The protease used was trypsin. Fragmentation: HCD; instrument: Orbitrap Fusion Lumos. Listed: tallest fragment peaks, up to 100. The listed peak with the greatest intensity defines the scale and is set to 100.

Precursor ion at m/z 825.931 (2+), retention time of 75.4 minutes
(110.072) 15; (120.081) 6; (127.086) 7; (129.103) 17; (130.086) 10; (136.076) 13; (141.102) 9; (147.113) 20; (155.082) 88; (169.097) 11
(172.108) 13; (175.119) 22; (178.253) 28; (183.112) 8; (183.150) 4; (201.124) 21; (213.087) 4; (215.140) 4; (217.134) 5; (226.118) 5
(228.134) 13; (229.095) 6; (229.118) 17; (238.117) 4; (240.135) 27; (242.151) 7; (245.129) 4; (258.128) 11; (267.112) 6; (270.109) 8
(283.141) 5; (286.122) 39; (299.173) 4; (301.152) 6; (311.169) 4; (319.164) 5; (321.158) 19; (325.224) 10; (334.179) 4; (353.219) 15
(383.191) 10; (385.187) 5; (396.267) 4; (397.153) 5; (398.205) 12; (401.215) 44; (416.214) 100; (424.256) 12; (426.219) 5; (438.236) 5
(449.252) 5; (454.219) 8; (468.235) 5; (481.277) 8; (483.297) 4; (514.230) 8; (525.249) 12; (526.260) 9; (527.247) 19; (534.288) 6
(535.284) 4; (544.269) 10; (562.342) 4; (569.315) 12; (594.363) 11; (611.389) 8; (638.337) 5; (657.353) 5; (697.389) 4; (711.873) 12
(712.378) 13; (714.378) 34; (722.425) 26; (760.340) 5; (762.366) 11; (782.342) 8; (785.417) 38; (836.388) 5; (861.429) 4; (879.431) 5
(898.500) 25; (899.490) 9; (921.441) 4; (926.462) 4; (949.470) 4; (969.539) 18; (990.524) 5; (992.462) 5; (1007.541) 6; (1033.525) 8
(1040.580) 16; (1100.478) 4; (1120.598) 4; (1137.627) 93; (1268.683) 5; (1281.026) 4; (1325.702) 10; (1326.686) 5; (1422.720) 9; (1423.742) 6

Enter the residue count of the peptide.
Residues: 17.

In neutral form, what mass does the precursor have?
Evaluating 2 × (m/z − 1.00728) gives 1649.847 Da.

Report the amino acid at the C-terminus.
The residue is lysine (K).

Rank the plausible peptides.
VEPGMPAALAGLQPGDK
Match probability: 99%
Next best: n/a

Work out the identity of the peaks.
PG-CO internal (127.086), y1-H2O (129.103), y1-NH3 (130.086), PA-CO internal (141.102), y1 (147.113), PG internal (155.082), PA internal (169.097), a2 (201.124), QP internal (226.118), b2 (229.118), PAA internal (240.135), LQ internal (242.151), PGD internal (270.109), QPG internal (283.141), PGM internal (286.122), GLQ internal (299.173), y3-H2O (301.152), y3 (319.164), PAAL internal (353.219), b4 (383.191), y4-H2O (398.205), y4 (416.214), PAALA internal (424.256), PAALAG internal (481.277), b5 (514.230), PGMPAA internal (525.249), y5-H2O (526.260), y5-NH3 (527.247), y5 (544.269), y12^2 (569.315), y6 (657.353), y15^2 (711.873), y15^2+i (712.378), y7 (714.378), y8 (785.417), y9 (898.500), y10 (969.539), y11 (1040.580), y12-NH3 (1120.598), y12 (1137.627), y13 (1268.683), y14 (1325.702), y15 (1422.720)

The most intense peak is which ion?
mz=416.214; ion=y4; description=the last 4 residues (PGDK), charge 1+

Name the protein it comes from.
Zinc metalloprotease (Moth_1042, Q2RJN3), residues 126 to 142; number of other genes with the same peptide: 1.

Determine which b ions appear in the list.
b2, b4 and b5.